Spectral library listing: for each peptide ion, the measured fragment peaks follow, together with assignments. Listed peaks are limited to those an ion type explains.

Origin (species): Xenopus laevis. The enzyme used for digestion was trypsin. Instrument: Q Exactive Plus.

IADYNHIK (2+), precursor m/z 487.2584
86.097	1.00 = imm(L/I)
157.133	0.22 = a2
110.071	0.17 = imm(H)
860.424	0.14 = y7
136.075	0.10 = imm(Y)
185.128	0.10 = b2
84.081	0.04 = imm(K-NH3)
530.196	0.04 = int. DYNH
789.392	0.04 = y6
147.112	0.04 = y1
511.295	0.03 = y4
395.197	0.03 = y6^2+
674.351	0.03 = y5
Conf.: 0.98

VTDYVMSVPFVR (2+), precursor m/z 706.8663
835.449	1.00 = y7
934.525	0.54 = y8
704.409	0.50 = y6
518.310	0.47 = y4
173.128	0.35 = a2
136.076	0.35 = imm(Y)
316.150	0.34 = b3
175.119	0.32 = y1
1212.601	0.31 = y10
451.219	0.30 = a4
479.211	0.25 = b4
380.146	0.25 = int. TDY
120.081	0.25 = imm(F)
298.141	0.12 = b3-H2O
201.124	0.11 = b2
501.275	0.10 = y4-NH3
1097.579	0.10 = y9
378.166	0.07 = int. DYV
279.097	0.07 = int. DY
104.053	0.07 = imm(M)
Conf.: 0.99